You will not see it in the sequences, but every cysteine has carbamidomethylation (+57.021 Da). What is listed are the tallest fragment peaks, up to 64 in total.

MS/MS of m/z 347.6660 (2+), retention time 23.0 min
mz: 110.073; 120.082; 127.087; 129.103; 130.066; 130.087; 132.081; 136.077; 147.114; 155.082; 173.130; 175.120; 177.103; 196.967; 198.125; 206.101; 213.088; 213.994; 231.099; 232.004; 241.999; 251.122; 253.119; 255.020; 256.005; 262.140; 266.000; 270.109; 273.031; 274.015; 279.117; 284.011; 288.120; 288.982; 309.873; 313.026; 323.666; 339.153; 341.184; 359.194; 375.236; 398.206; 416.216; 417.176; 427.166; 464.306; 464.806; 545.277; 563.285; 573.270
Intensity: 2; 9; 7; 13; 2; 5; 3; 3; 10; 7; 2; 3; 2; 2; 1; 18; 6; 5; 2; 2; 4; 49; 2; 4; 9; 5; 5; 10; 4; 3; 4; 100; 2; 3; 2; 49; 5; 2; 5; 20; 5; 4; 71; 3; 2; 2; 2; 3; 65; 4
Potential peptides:
  MFGPDK - confident
Mods: none; Error: +2.7 ppm; Explained intensity: 54%; Neutral mass: 693.317 Da; Order not shown by the fragments: none
Identified fragments: 416.216 = y4 | 563.285 = y5 | 251.122 = a2 | 359.194 = y3 | 129.103 = y1-H2O | 270.109 = int. GPD | 147.114 = y1 | 120.082 = imm(F) | 155.082 = int. GP | 127.087 = int. GP-CO | 213.088 = int. PD | 262.140 = y2 | 130.087 = y1-NH3 | 341.184 = y3-H2O | 279.117 = b2 | 398.206 = y4-H2O | 417.176 = int. FGPD | 545.277 = y5-H2O | 339.153 = precursor-NH3++

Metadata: Sample source (organism): Homo sapiens. The fragments were produced by HCD.